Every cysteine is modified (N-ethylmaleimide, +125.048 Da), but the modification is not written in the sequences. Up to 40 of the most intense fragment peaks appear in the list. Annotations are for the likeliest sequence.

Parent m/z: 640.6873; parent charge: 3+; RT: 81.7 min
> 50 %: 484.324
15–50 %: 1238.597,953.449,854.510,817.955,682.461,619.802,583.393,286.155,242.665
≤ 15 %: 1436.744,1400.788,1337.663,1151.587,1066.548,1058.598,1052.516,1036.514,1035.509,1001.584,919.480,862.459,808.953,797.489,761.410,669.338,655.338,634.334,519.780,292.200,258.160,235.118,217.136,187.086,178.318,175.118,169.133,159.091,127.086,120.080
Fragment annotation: 175.118 y1; 484.324 y4; 242.665 y4(2+); 583.393 y5; 292.200 y5(2+); 682.461 y6; 797.489 y7; 854.510 y8; 1001.584 y9; 1058.598 y10; 1400.788 y13; 817.955 y15(2+); 286.155 b2; 761.410 b6; 862.459 b7; 919.480 b8; 1066.548 b9; 1238.597 b11; 619.802 b11(2+); 1337.663 b12; 669.338 b12(2+); 1436.744 b13; 808.953 y15-18(2+); 258.160 a2; 235.118 int PH; 634.334 int PHLQTG; 120.080 F immonium; 159.091 W immonium
Rank 1: VWPHLQTGFGDVVPVIR
Confidence: high, 99%
Modifications: none; Molecular formula: C91H138N24O22; Calculated mass: 1919.0418 Da; Error: -0.9 ppm; Intensity explained: 84%; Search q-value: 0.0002; Observed mass: 1919.040 Da; Order not fixed by the main ion series: V1-W2, P3-H4, L5-Q6, P14-I16

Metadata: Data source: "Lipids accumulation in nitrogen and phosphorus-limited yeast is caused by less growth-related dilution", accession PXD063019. The study covers Yarrowia lipolytica and Rhodotorula toruloides. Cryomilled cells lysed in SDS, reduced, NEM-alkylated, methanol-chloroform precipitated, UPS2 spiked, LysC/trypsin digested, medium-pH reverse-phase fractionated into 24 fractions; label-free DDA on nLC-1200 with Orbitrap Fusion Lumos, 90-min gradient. Sample conditions: strain: IFO0880; material: cells; method: label-free data-dependent acquisition, Orbitrap Fusion Lumos. Proteins were subjected to digestion with trypsin. How were the ions fragmented? By HCD.